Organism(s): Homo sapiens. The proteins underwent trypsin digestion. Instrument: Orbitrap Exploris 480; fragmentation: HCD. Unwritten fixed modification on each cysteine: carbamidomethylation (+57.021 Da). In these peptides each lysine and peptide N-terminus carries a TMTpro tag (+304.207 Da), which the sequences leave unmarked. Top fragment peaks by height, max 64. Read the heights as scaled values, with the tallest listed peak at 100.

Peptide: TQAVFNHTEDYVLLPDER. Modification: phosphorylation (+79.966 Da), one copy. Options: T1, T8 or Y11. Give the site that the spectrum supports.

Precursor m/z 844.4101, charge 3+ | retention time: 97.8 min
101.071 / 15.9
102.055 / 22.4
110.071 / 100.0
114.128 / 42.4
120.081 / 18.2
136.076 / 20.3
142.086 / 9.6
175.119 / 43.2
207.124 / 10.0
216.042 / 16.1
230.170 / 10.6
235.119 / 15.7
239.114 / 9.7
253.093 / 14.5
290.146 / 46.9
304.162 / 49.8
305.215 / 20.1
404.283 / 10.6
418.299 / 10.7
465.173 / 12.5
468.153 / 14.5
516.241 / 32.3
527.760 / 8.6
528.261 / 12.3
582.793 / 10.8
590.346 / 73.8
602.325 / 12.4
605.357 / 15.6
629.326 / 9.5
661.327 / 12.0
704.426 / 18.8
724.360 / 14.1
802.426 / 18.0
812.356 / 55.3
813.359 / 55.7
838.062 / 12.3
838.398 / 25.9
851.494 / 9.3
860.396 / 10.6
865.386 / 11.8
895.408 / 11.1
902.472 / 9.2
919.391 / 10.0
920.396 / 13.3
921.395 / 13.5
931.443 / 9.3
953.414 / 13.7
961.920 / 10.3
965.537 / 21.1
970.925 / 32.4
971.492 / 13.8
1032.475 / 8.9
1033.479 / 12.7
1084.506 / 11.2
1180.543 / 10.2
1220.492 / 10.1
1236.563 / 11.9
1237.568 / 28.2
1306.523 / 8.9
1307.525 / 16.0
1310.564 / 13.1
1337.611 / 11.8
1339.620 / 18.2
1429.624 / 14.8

Assigned site Y11: TQAVFNHTEDY(+79.97)VLLPDER. The site that agrees with b8++ at 602.325, b10++ at 724.360 and y8 at 1084.506 is Y11 and not T8. Fits Y11, not T1: b3 at 605.357, b4 at 704.426 and b6 at 965.537.

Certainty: 99%
Fragment matches: imm(Q) at 101.071; imm(E) at 102.055; imm(H) at 110.071; imm(F) at 120.081; imm(Y) at 136.076; y1 at 175.119; imm(Y(ph)) at 216.042; y2 at 304.162; intact tag at 305.215; y4 at 516.241; b8++ at 602.325; b3 at 605.357; y5 at 629.326; b4 at 704.426; b10++ at 724.360; precursor-H2O+++ at 838.398; b5 at 851.494; b12++ at 895.408; b6 at 965.537; y8 at 1084.506; y10-H2O at 1310.564; y11 at 1429.624